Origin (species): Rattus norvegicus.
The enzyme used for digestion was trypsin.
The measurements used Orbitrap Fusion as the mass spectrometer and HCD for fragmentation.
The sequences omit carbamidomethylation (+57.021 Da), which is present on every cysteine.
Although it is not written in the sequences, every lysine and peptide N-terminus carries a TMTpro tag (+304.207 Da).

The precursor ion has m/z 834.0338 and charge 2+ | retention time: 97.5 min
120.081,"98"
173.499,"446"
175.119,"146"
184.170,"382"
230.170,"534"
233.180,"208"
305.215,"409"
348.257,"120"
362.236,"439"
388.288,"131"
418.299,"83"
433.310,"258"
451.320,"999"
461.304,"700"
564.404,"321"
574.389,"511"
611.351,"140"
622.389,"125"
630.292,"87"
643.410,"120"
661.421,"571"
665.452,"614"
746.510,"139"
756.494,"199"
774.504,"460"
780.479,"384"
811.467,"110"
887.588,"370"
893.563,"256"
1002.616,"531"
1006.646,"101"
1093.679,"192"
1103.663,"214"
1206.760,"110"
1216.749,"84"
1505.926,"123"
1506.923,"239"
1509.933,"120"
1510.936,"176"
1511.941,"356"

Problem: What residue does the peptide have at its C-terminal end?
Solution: K, lysine.

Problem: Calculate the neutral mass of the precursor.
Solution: Computed: 1666.053 Da. Method: (m/z − 1.00728) × 2.

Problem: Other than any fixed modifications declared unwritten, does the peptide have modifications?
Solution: Nope.

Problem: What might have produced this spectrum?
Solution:
1. GVLSLIDTLK, very high

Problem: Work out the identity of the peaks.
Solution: 305.215 -> cleaved tag; 362.236 -> b1; 433.310 -> a2; 451.320 -> y1; 461.304 -> b2; 564.404 -> y2; 574.389 -> b3; 643.410 -> b4-H2O; 661.421 -> b4; 665.452 -> y3; 746.510 -> a5; 756.494 -> b5-H2O; 774.504 -> b5; 780.479 -> y4; 887.588 -> b6; 893.563 -> y5; 1002.616 -> b7; 1006.646 -> y6; 1093.679 -> y7; 1103.663 -> b8; 1206.760 -> y8; 1216.749 -> b9

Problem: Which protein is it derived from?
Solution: Amyloid beta precursor protein binding family B member 2 (Apbb2, A0A8I6A9I8), residues 743 to 752.